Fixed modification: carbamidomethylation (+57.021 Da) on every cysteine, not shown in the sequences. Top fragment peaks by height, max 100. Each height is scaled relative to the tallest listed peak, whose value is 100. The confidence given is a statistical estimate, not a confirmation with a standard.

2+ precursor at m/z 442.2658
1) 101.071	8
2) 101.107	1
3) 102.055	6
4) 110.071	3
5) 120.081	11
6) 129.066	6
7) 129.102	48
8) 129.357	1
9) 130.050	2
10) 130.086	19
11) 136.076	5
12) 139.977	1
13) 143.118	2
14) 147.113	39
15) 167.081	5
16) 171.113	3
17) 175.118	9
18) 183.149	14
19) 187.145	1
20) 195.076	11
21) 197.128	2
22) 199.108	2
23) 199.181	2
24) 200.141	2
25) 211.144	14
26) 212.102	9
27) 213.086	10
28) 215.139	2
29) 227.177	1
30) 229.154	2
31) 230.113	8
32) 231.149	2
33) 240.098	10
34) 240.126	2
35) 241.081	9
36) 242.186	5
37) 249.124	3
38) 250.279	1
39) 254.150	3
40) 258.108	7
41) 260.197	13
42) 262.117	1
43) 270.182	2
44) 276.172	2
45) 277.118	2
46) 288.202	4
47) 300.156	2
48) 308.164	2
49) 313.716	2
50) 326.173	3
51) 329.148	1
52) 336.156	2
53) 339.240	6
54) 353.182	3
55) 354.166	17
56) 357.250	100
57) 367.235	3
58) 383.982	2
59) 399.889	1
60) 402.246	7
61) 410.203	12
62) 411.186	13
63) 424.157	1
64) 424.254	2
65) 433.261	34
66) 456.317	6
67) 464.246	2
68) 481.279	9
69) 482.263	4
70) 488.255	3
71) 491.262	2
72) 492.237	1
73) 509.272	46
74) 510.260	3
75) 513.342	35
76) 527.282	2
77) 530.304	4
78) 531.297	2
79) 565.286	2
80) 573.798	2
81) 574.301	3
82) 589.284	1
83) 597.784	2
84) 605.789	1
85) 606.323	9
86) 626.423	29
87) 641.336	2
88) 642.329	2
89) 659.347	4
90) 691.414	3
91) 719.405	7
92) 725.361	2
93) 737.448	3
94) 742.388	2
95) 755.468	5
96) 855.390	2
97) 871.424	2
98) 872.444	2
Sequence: QELGVPLK - 99%
Formula: C40H70N10O12 | Precursor error: -0.5 ppm | Share of listed intensity explained: 75% | Organism: Saccharomyces cerevisiae | Order not fixed by the main ion series: none
Fragment ions:
101.071,a1+
101.107,imm. K
102.055,imm. E
129.102,y1-H2O+
130.086,y1-NH3+
143.118,internal-LG-CO
147.113,y1+
171.113,internal-LG
183.149,internal-PL-CO
197.128,internal-VP
211.144,internal-PL
230.113,a2+
240.098,b2-H2O+
241.081,b2-NH3+
242.186,y2-H2O+
254.150,internal-GVP
258.108,b2+
260.197,y2+
270.182,internal-LGV
300.156,internal-ELG
313.716,y6++
339.240,y3-H2O+
353.182,b3-H2O+
354.166,b3-NH3+
357.250,y3+
367.235,internal-LGVP
410.203,b4-H2O+
411.186,b4-NH3+
433.261,p-H2O++
456.317,y4+
509.272,b5-H2O+
510.260,b5-NH3+
513.342,y5+
527.282,b5+
606.323,b6-H2O+
626.423,y6+
719.405,b7-H2O+
737.448,y7-H2O+
755.468,y7+

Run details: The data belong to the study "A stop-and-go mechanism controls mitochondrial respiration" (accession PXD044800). This one is from Saccharomyces cerevisiae. The study asks how assembly of respiratory complex IV and ATP synthase (complex V) is coordinated in yeast mitochondria, identifying the protein Mra1 as a brake on complex IV assembly. Mitochondria from wild-type and knockout yeast were analysed by complexome profiling (blue-native gel slices) and by differential label-free proteomics of triplicate mitochondrial preparations. Sample details: material: mitochondria. Digestion was done with trypsin. The spectra were recorded on Orbitrap Exploris 480.